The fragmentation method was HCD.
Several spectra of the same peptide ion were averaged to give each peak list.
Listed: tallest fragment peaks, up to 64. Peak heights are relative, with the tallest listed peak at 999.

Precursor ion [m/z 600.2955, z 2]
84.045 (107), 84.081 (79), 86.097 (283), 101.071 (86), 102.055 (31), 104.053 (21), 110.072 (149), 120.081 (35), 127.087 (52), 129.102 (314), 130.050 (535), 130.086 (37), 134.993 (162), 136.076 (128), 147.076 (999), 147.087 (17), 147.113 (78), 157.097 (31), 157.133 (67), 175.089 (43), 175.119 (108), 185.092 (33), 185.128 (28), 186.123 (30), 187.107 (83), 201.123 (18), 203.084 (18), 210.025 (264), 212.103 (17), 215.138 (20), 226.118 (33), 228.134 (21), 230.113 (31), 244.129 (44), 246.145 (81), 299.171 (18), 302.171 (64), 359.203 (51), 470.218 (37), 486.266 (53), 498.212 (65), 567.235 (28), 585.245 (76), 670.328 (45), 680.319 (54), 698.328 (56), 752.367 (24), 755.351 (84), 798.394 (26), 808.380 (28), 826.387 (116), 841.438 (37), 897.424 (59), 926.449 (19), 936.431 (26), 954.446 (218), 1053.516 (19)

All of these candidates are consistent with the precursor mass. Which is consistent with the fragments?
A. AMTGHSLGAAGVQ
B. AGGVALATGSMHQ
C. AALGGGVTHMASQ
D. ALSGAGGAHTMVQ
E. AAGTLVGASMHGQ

Final answer: A, AMTGHSLGAAGVQ. How many b and y ions does each candidate match? 11 for A, 2 for B, 2 for C, 5 for D and 2 for E.

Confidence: 99%
Fragment annotation: 84.045 Q-NH3 immonium, 86.097 L/I immonium, 101.071 Q immonium, 104.053 M immonium, 110.072 H immonium, 129.102 GV-CO internal, 130.050 y1-NH3, 147.076 y1, 157.097 GV internal, 175.089 a2, 201.123 SL internal, 203.084 b2, 228.134 y2-H2O, 246.145 y2, 299.171 AAGV internal, 470.218 a5, 498.212 b5, 567.235 b6-H2O, 585.245 b6, 670.328 a7, 680.319 b7-H2O, 698.328 b7, 755.351 b8, 798.394 a9, 808.380 b9-H2O, 826.387 b9, 897.424 b10, 926.449 a11, 936.431 b11-H2O, 954.446 b11, 1053.516 b12